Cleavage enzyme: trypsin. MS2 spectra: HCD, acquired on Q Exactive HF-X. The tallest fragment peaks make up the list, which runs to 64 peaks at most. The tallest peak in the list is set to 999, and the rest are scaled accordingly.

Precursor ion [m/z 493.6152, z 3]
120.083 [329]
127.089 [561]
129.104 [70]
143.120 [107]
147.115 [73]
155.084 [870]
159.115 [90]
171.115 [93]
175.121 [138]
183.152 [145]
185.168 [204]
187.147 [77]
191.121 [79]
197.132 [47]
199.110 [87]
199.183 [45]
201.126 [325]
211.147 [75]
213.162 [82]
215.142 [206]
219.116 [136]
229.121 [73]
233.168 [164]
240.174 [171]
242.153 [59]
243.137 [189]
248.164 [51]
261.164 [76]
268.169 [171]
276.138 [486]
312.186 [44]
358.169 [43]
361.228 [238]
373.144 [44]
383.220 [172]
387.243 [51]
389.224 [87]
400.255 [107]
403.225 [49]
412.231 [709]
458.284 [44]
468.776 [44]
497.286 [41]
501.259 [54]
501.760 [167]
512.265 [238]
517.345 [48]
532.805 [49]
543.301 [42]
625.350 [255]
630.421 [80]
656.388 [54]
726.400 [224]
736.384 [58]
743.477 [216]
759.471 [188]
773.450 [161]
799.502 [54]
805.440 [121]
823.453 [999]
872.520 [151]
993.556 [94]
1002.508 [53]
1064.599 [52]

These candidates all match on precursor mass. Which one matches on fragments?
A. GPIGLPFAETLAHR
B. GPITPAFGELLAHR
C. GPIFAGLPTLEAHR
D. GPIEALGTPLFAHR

Answer: C
Matching the b and y ions to the spectrum gives 5 for A, 4 for B, 16 for C and 4 for D.

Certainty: near certain, 99%
Assigned peaks:
| m/z | ion |
|---|---|
| 120.083 | imm(F) |
| 127.089 | a2 |
| 143.120 | int(GL-CO) |
| 155.084 | b2 |
| 171.115 | int(GL) |
| 175.121 | y1 |
| 183.152 | int(PI-CO) |
| 187.147 | int(TL-CO) |
| 191.121 | int(FA-CO) |
| 197.132 | int(TL-H2O) |
| 199.110 | int(PT) |
| 211.147 | int(PI) |
| 215.142 | int(TL) |
| 219.116 | int(FA) |
| 233.168 | int(IF-CO) |
| 240.174 | a3 |
| 242.153 | int(AGL) |
| 243.137 | int(LE) |
| 261.164 | int(IF) |
| 268.169 | b3 |
| 276.138 | int(FAG) |
| 383.220 | y3 |
| 389.224 | int(IFAG) |
| 403.225 | y7-H2O 2+ |
| 412.231 | y7 2+ |
| 468.776 | y8 2+ |
| 497.286 | y9 2+ |
| 512.265 | y4 |
| 532.805 | y10 2+ |
| 543.301 | b6 |
| 625.350 | y5 |
| 656.388 | b7 |
| 726.400 | y6 |
| 805.440 | y7-H2O |
| 823.453 | y7 |
| 993.556 | y9 |
| 1064.599 | y10 |